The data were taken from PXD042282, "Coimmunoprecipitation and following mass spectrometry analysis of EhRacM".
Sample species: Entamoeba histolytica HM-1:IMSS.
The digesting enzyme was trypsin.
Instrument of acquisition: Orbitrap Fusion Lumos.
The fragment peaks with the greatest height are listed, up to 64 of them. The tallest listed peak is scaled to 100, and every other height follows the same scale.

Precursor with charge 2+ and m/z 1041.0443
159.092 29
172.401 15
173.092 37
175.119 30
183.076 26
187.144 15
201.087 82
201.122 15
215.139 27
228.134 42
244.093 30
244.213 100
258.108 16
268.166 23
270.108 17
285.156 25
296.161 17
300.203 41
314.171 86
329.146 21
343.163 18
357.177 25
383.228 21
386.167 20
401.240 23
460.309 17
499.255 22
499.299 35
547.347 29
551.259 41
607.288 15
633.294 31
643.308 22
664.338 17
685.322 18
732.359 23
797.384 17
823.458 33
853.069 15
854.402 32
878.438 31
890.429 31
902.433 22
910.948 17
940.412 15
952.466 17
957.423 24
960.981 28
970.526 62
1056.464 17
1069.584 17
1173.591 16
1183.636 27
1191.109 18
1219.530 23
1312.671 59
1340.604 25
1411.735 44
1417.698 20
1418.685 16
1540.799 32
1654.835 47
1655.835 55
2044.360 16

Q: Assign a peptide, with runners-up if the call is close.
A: EAIINEVENVFFESSLLK, near certain, 99%

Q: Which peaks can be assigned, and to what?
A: 173.092 a2 | 183.076 b2-H2O | 201.087 b2 | 296.161 b3-H2O | 314.171 b3 | 343.163 internal NEV | 357.177 internal INE | 401.240 internal SSLL | 460.309 y4 | 547.347 y5 | 823.458 y7 | 970.526 y8 | 1069.584 y9 | 1183.636 y10 | 1312.671 y11 | 1411.735 y12 | 1540.799 y13 | 1654.835 y14 | 1655.835 y14 M+1

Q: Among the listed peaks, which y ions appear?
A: y4, y5, y7, y8, y9, y10, y11, y12, y13 and y14.

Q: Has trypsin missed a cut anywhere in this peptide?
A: It has none.